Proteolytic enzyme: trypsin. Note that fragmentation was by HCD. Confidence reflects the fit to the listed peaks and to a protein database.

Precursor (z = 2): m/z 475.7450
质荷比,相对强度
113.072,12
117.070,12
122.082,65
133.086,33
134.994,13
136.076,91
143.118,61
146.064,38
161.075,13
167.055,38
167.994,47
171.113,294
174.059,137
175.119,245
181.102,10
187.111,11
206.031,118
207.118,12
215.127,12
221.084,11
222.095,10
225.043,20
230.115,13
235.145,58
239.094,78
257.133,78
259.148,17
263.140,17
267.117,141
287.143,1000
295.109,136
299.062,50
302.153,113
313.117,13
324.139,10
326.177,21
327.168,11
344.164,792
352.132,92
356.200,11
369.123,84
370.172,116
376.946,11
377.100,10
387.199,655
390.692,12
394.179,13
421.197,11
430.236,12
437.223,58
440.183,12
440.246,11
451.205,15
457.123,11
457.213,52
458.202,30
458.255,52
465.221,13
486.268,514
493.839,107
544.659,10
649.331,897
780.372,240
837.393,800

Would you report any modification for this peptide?
No modifications to list.

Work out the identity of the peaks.
| m/z | ion |
|---|---|
| 136.076 | immonium Y |
| 143.118 | a2 |
| 171.113 | b2 |
| 175.119 | y1 |
| 235.145 | YV-CO internal |
| 263.140 | YV internal |
| 267.117 | MY-CO internal |
| 295.109 | MY internal |
| 302.153 | b3 |
| 352.132 | GMY internal |
| 370.172 | y3-NH3 |
| 387.199 | y3 |
| 390.692 | y6++ |
| 394.179 | MYV internal |
| 437.223 | a4 |
| 451.205 | GMYV internal |
| 465.221 | b4 |
| 486.268 | y4 |
| 649.331 | y5 |
| 780.372 | y6 |
| 837.393 | y7 |

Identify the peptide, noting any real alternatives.
  LGMYVPDR	very high, 99%